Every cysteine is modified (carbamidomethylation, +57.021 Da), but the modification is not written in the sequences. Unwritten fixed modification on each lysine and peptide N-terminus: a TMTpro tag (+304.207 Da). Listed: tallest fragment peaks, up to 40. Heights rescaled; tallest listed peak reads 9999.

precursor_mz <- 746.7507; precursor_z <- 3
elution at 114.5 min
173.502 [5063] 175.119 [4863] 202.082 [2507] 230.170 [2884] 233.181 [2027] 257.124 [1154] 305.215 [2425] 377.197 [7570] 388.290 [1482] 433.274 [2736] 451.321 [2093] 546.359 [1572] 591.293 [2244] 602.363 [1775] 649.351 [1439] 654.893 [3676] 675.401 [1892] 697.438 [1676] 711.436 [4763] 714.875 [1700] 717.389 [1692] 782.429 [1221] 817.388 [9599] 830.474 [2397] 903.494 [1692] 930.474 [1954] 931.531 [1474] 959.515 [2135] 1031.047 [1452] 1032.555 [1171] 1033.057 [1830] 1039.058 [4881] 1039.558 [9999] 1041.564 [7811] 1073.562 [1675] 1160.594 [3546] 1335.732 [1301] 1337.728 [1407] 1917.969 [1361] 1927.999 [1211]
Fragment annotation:
175.119 y1
377.197 y3
591.293 y5
817.388 y7
930.474 y8
782.429 y11++
903.494 y13++
433.274 b1
546.359 b2
675.401 b3
654.893 b6++
711.436 b7++
931.531 b11++
202.082 internal SN
305.215 tag ion
Candidates, best first: {"QLESNKIPEVDMAR": "99%"}
Modifications: only the fixed ones
Matched intensity: 44%

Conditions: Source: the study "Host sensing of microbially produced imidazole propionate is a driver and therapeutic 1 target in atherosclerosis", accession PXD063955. Taxonomy: Mus musculus. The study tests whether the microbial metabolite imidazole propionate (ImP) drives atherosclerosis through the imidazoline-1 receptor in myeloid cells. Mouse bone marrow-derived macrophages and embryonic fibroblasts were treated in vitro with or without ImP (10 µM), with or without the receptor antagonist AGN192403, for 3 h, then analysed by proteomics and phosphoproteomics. Cleavage enzyme: trypsin. These are HCD spectra acquired on Orbitrap Fusion.